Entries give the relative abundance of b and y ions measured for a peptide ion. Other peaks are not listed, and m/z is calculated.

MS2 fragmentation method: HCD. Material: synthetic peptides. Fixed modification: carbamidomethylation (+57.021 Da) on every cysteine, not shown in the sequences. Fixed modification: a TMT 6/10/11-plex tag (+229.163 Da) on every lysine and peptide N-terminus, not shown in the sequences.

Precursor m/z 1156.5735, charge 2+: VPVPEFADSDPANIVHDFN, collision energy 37
```
329.239|999 b1;
426.291|150 b2;
525.360|609 b3;
532.215|450 y4;
631.283|90 y5;
751.455|130 b5;
858.410|20 y7;
898.524|70 b6;
969.561|40 b7;
1017.013|20 b17^2;
1026.500|110 y9;
1084.588|80 b8;
1171.620|20 b9;
1228.559|10 y11;
1286.647|230 b10;
1568.779|20 b13
```

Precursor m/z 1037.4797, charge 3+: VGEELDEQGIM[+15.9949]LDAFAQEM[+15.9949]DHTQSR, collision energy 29
```
175.119|90 y1;
262.151|120 y2;
314.662|30 y5^2;
329.239|120 b1;
386.260|30 b2;
390.210|180 y3;
445.693|40 y7^2;
491.257|270 y4;
510.214|30 y8^2;
515.303|110 b3;
574.243|40 y9^2;
609.762|110 y10^2;
628.316|460 y5;
644.345|220 b4;
683.296|140 y11^2;
718.815|140 y12^2;
743.343|160 y6;
757.429|290 b5;
776.328|50 y13^2;
832.870|30 y14^2;
872.456|609 b6;
890.378|120 y7;
906.388|50 y15^2;
991.441|30 y17^2;
1001.499|480 b7;
1019.421|210 y8;
1129.557|559 b8;
1147.480|230 y9;
1186.579|999 b9;
1218.517|370 y10;
1299.663|689 b10;
1365.585|230 y11;
1436.622|140 y12;
1446.698|130 b11;
1551.649|180 y13;
1559.782|50 b12;
1664.733|100 y14;
1674.809|60 b13;
1745.847|50 b14
```

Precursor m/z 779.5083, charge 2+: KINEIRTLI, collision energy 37
```
472.302|460 b4^2;
502.335|330 y4;
528.845|310 b5^2;
587.428|460 b1;
606.895|659 b6^2;
615.419|999 y5;
657.419|200 b7^2;
713.961|190 b8^2;
744.461|110 y6;
814.555|110 b3;
858.504|160 y7;
943.598|589 b4;
971.588|140 y8;
1056.682|110 b5
```

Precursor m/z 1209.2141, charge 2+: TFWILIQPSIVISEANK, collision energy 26
```
478.286|133 b2;
561.356|67 y3;
664.366|200 b3;
777.450|466 b4;
890.534|533 b5;
989.583|67 y7;
1003.618|599 b6;
1131.676|799 b7;
1286.752|999 y10;
1414.810|466 y11;
1527.894|266 y12;
1640.978|200 y13
```

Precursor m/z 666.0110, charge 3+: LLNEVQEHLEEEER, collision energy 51
```
175.119|509 y1;
304.162|350 y2;
343.254|999 b1;
433.204|100 y3;
456.338|689 b2;
562.247|110 y4;
570.381|969 b3;
691.289|140 y5;
699.424|849 b4;
798.492|150 b5;
804.373|150 y6;
926.551|60 b6;
941.432|50 y7;
1055.593|20 b7;
1070.475|20 y8
```

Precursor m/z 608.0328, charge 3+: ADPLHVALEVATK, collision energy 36
```
301.207|10 b1;
376.276|140 y1;
382.219|999 b5^2;
416.234|330 b2;
431.753|450 b6^2;
467.271|549 b7^2;
477.323|250 y2;
513.287|50 b3;
523.813|130 b8^2;
548.361|380 y3;
588.335|210 b9^2;
626.371|639 b4;
637.869|30 b10^2;
647.429|260 y4;
763.430|80 b5;
776.472|200 y5;
862.498|10 b6;
889.556|140 y6;
960.593|180 y7;
1059.661|40 y8
```

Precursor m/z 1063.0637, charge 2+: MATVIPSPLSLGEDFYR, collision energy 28
```
175.119|40 y1;
361.211|120 b1;
432.248|140 b2;
485.251|180 y3;
533.295|180 b3;
600.278|50 y4;
632.364|420 b4;
690.843|20 y12^2;
745.448|999 b5;
842.501|30 b6;
929.533|40 b7;
986.458|30 y8;
1196.595|40 y10;
1283.627|30 y11;
1380.679|839 y12;
1493.763|150 y13;
1592.832|50 y14;
1640.877|40 b14;
1693.880|40 y15
```

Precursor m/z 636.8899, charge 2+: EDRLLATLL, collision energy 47
```
132.102|291 y1;
245.186|395 y2;
359.213|583 b1;
372.216|312 b4^2;
428.758|500 b5^2;
457.787|21 y8^2;
464.277|333 b6^2;
474.240|999 b2;
514.801|375 b7^2;
571.343|62 b8^2;
630.341|187 b3;
743.425|125 b4;
799.540|271 y7;
856.509|125 b5;
914.567|208 y8;
927.546|83 b6;
1028.594|42 b7
```

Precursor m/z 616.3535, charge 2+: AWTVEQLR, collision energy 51
```
175.119|979 y1;
288.203|130 y2;
301.207|999 b1;
416.262|180 y3;
487.287|699 b2;
545.304|100 y4;
588.334|849 b3;
644.373|70 y5;
687.403|190 b4;
745.420|40 y6;
816.445|80 b5;
931.500|20 y7
```

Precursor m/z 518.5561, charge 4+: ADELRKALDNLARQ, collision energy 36
```
147.076|52 y1;
301.207|26 b1;
374.215|65 y3;
407.735|39 b5^2;
416.234|324 b2;
452.619|26 b8^3;
487.299|272 y4;
490.961|714 b9^3;
509.649|999 y11^3;
528.975|182 b10^3;
545.277|493 b3;
552.663|350 y12^3;
566.670|143 b11^3;
590.349|221 b12^3;
591.006|78 y13^3;
601.342|298 y5;
621.882|13 b7^2;
629.377|91 y9^2;
642.383|26 b13^3;
658.361|78 b4;
716.369|78 y6;
792.959|13 b10^2;
829.453|26 y7;
900.490|13 y8
```

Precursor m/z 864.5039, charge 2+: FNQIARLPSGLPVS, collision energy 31
```
205.118|30 y2;
302.171|669 y3;
377.239|200 b1;
491.282|100 b2;
536.827|60 b7^2;
619.340|170 b3;
628.869|50 b9^2;
656.361|100 y7;
657.380|250 b10^2;
676.388|40 y13^2;
713.922|879 b11^2;
732.424|110 b4;
762.448|250 b12^2;
769.445|40 y8;
803.461|100 b5;
811.983|999 b13^2;
959.562|60 b6;
996.584|120 y10;
1072.646|80 b7;
1109.668|80 y11;
1237.726|40 y12;
1351.769|100 y13;
1426.837|250 b11
```